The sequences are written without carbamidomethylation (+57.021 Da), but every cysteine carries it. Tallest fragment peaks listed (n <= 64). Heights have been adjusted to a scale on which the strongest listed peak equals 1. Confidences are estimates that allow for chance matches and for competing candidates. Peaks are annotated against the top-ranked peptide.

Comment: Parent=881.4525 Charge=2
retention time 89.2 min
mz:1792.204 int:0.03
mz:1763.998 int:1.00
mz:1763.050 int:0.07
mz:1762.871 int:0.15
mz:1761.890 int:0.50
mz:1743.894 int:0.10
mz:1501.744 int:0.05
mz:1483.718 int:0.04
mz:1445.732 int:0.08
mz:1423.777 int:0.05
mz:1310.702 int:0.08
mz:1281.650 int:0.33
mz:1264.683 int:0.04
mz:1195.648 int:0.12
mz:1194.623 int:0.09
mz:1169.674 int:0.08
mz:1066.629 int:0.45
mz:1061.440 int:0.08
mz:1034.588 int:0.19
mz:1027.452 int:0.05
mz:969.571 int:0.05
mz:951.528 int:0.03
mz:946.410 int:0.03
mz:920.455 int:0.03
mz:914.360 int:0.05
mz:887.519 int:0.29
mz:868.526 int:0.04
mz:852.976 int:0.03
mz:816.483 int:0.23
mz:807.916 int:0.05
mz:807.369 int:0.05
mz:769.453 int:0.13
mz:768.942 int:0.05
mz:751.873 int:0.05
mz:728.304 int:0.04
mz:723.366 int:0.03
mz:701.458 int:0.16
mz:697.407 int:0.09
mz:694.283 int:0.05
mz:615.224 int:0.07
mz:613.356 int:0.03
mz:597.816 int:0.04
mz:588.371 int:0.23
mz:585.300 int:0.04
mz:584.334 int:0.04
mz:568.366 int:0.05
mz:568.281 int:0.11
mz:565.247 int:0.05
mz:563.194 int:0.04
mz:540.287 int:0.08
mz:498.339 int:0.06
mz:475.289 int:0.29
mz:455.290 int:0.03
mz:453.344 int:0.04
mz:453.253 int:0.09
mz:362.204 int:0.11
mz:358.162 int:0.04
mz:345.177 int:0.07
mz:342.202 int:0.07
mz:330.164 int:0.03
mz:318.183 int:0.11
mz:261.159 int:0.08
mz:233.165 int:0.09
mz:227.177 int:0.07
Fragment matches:
588.371 y5
701.458 y6
816.483 y7
887.519 y8
1034.588 y9
1194.623 y10
597.816 y10++
1281.650 y11
1501.744 y13
807.916 y14++
261.159 b2
318.183 b3
568.281 b5
728.304 b6
946.410 b8
1061.440 b9
1483.718 y13-H2O
233.165 a2
1761.890 parent
Peptide call: FLGYSCFADIVLQTK 0.95
Calculated monoisotopic mass: 1760.8807 Da
Precursor mass error: +5.5 ppm
Intensity explained: 39%
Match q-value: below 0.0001
Neutral mass: 1760.890 Da
Residues whose order the peaks leave open: V11-K15
Likely co-fragmented peptide: LLILDEPTVGVDPLLR (2+), giving b2 227.177, b4 453.344, y4 498.339, y7 769.453, y8 868.526, y9 969.571, y10 1066.629, y12 1310.702, y13 1423.777

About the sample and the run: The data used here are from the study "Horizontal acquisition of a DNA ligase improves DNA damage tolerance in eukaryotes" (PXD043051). The sample derives from Adineta vaga. Experimental condition: material: whole animal soluble protein extract. Proteins were proteolysed with trypsin. Instrument for these spectra: timsTOF Pro.